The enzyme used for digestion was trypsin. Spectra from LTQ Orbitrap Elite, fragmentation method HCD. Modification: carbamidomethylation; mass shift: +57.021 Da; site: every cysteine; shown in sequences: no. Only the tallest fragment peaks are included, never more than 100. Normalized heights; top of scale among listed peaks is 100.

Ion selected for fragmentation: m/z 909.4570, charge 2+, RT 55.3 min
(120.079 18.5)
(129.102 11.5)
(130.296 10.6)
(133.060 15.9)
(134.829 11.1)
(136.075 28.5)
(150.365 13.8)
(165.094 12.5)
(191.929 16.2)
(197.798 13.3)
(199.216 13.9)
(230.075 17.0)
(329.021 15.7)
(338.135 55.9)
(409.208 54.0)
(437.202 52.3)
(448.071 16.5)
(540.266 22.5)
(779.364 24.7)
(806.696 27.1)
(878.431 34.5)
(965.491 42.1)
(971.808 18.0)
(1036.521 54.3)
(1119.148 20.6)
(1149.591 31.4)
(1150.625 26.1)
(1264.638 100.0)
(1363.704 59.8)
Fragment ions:
965.49: y9
1036.52: y10 +A
1149.59: y11 +L
1264.64: y12 +D
1363.70: y13 +V
129.10: y1-18
338.14: b3-18
437.20: b4-18
540.27: PEVVD internal
120.08: immonium F
What it could be:
1. EPEVVDLANFLNAMGAK: 0.90
PTMs: none; Molecular formula: C80H128N20O26S; Calculated monoisotopic mass: 1816.9029 Da; Mass error: -1.9 ppm; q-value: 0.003